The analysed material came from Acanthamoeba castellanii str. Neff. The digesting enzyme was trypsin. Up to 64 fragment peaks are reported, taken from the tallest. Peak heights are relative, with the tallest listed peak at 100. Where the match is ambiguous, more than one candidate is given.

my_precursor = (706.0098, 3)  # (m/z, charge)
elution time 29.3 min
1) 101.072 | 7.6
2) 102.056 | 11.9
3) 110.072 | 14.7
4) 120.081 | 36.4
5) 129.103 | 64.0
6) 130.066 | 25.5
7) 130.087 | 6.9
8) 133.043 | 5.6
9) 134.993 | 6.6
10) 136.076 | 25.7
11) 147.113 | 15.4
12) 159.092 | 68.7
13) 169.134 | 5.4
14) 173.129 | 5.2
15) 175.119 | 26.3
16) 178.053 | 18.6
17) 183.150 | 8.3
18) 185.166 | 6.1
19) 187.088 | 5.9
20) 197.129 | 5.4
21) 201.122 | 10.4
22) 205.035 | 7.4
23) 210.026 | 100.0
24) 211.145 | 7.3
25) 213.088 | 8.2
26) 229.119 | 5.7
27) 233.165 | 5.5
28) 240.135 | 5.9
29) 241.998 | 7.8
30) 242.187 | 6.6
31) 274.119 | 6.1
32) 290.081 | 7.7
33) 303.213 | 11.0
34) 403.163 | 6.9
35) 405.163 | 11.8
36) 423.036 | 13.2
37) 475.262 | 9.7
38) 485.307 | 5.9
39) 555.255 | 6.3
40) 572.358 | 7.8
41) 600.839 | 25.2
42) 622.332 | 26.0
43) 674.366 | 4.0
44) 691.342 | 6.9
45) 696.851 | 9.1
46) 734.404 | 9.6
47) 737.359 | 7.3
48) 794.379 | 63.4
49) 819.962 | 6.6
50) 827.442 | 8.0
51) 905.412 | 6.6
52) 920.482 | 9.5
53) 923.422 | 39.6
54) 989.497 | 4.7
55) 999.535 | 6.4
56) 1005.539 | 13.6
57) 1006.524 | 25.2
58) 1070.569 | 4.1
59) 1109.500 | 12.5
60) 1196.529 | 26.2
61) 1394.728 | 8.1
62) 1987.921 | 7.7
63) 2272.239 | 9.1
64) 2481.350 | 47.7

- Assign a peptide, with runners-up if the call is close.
  KLVETYWSWEGDFGDRK, confident

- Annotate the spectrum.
  immonium E at 102.056, immonium F at 120.081, y1-H2O at 129.103, y1-NH3 at 130.087, immonium Y at 136.076, y1 at 147.113, immonium W at 159.092, b2 at 242.187, y2 at 303.213, SWE internal at 403.163, y4 at 475.262, y9++ at 555.255, y5 at 622.332, b6 at 734.404, y6 at 737.359, y7 at 794.379, y8-H2O at 905.412, b7 at 920.482, y8 at 923.422, b8-H2O at 989.497, y9 at 1109.500, y10 at 1196.529, y16 at 1987.921

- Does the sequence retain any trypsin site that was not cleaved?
  n = 2; after K1 and R16.